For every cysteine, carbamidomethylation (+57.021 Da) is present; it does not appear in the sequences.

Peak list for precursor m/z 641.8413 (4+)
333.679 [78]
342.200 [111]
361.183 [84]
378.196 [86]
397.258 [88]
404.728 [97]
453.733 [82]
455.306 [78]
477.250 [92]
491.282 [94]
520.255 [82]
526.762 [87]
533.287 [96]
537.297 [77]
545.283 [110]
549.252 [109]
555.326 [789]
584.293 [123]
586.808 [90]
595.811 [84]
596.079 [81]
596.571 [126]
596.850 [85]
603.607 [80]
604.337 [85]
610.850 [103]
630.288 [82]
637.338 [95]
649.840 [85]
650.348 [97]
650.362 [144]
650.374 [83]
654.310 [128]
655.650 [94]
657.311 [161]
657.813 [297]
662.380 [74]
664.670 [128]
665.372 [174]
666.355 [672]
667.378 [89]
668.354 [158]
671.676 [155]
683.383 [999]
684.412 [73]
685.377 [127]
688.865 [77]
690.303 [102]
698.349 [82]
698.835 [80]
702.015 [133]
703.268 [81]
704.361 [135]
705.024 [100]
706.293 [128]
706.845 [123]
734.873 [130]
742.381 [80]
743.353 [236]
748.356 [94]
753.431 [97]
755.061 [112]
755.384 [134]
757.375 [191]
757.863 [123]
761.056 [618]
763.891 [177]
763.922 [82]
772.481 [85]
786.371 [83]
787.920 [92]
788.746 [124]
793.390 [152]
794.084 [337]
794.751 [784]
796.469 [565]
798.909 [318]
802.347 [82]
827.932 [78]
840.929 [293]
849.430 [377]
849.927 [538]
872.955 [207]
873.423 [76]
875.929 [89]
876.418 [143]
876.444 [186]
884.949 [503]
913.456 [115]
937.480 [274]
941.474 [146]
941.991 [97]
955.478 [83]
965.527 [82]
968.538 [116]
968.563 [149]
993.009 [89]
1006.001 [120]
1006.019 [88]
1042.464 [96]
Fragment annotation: 397.258: y3, 555.326: y5, 683.383: y6, 342.200: y6^2, 796.469: y7, 968.563: y9, 704.361: y18^3, 761.056: y20^3, 794.084: y21^3, 595.811: y21^4, 798.909: b14^2, 849.430: b15^2, 884.949: b16^2, 941.474: b17^2, 665.372: y6-18, 666.355: y6-17, 333.679: y6-17^2, 533.287: y10-18^2, 840.929: b15-17^2, 875.929: b16-18^2, 876.444: b16-17^2, 637.338: precursor-18^4, 849.927: b15^2 iso1
Likeliest peptide: ALVGLTHELREDFDTALQGTHLK
Match confidence: good, 90%
Mods: none
Bond coverage: 9 of 22

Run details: Taxon: Adineta vaga. Sample details: material: whole animal soluble protein extract. The protease used was trypsin. Recorded on timsTOF Pro.